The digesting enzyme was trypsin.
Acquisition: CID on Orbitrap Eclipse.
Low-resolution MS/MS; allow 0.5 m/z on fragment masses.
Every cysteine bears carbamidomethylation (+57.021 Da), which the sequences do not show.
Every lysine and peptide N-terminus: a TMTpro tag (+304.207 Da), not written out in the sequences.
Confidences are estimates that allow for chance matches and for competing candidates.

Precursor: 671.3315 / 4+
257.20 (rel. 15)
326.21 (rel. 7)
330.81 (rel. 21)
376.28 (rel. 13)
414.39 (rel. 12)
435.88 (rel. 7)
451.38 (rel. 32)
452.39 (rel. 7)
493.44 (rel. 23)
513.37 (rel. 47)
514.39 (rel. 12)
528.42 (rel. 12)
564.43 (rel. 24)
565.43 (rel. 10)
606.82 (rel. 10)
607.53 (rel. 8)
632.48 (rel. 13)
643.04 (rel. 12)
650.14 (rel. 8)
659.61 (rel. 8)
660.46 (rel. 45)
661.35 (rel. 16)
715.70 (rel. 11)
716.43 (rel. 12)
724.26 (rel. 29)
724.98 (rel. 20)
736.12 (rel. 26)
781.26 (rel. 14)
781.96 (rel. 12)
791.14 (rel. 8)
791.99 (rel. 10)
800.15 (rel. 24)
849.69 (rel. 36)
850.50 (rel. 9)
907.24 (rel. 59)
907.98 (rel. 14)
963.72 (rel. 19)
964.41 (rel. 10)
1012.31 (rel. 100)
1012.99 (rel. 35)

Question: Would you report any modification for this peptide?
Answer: No reportable modification.

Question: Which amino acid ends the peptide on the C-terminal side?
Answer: Arginine, symbol R.

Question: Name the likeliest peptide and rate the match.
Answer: AHFPLDVQWNDLDYMDSRR, almost certain

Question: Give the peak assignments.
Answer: 257.20 = b2++, 330.81 = b3++, 376.28 = b1+, 414.39 = y6++, 435.88 = b5++, 493.44 = b6++, 513.37 = b2+, 514.39 = b2+ M+1, 528.42 = y8++, 606.82 = b8++, 632.48 = a3+, 643.04 = y10++ or y15+++, 660.46 = b3+, 661.35 = b3+ M+1, 724.26 = y17+++, 736.12 = y11++, 800.15 = y12++, 849.69 = y13++, 907.24 = y14++, 963.72 = y15++, 1012.31 = y16++

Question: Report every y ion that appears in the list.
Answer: y6, y8, y11, y12, y13, y14, y15, y16 and y17.

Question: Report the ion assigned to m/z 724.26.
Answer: At m/z 724.26: y17+++, corresponding to the last 17 residues (FPLDVQWNDLDYMDSRR), charge 3+.

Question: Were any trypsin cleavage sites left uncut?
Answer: The missed-cleavage count is 1, with no cut after R18.

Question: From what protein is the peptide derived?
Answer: Lysosomal alpha-glucosidase (GAA, P10253), residues 394 to 412.